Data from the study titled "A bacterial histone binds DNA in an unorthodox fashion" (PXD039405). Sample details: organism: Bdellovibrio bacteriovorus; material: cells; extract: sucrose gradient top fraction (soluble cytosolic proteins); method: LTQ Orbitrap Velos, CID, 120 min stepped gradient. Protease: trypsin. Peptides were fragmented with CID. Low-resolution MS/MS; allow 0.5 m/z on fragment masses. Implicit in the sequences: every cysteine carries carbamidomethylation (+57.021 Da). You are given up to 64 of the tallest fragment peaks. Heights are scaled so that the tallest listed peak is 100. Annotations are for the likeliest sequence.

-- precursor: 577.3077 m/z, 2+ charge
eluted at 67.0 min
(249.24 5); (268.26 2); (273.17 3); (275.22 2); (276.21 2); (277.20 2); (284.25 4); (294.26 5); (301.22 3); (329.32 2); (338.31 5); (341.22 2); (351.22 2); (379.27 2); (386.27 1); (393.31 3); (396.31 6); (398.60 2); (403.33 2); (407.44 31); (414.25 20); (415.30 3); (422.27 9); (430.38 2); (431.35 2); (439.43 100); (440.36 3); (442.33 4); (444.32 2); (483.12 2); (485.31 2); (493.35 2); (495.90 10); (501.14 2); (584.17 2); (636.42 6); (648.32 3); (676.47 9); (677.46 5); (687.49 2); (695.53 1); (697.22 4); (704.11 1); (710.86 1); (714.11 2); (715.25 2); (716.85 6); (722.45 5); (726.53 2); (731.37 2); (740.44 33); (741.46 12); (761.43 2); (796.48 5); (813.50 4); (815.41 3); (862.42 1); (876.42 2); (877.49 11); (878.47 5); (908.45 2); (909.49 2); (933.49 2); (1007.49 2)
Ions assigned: y3 at 393.31, y6 at 740.44, y7 at 877.49, y7^2 at 439.43, y8^2 at 495.90, b3 at 414.25, b5 at 648.32, b6 at 761.43, b8 at 1007.49, y6-H2O at 722.45, b3-H2O at 396.31, a2 at 249.24, b3 iso1 at 415.30, y6 iso1 at 741.46, y7 iso1 at 878.47
Sequence: YLHYALM[+15.9949]VK
Confidence: secure
Formula: C55H84N12O13S | Mass error: +0.6 ppm | Intensity explained: 57% | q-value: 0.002 | Neutral mass: 1152.601 Da | Residues whose order the peaks leave open: Y4-A5, M7-V8